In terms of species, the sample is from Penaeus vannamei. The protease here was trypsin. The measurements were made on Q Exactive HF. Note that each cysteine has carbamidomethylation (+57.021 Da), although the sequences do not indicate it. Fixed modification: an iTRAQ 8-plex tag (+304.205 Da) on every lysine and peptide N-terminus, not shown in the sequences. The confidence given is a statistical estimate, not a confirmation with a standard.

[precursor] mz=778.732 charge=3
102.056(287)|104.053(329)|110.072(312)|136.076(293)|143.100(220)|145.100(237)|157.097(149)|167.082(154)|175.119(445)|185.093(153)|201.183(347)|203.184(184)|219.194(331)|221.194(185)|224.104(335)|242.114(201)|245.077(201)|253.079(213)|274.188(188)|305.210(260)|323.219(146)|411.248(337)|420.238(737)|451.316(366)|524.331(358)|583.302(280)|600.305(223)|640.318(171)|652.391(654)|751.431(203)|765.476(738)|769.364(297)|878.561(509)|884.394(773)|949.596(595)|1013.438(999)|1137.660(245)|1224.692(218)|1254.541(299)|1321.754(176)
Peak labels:
102.056	E immonium
104.053	M immonium
110.072	H immonium
136.076	Y immonium
157.097	PS-CO internal
167.082	PS-H2O internal
175.119	y1
185.093	PS internal
224.104	PSG-H2O internal
242.114	PSG internal
245.077	ED internal
274.188	y2
411.248	y3
420.238	b1
524.331	y4
583.302	b2
652.391	y5
765.476	y6
769.364	b4
878.561	y7
884.394	b5
949.596	y8
1013.438	b6
1137.660	y10
1224.692	y11
1254.541	b9
1321.754	y12
Hits:
* DYGEDEPSGMALLQLHVR, very strong
Calculated mass: 2333.1629 Da | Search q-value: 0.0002 | Measured neutral mass: 2333.174 Da | Stretches of unproven order: G3-E4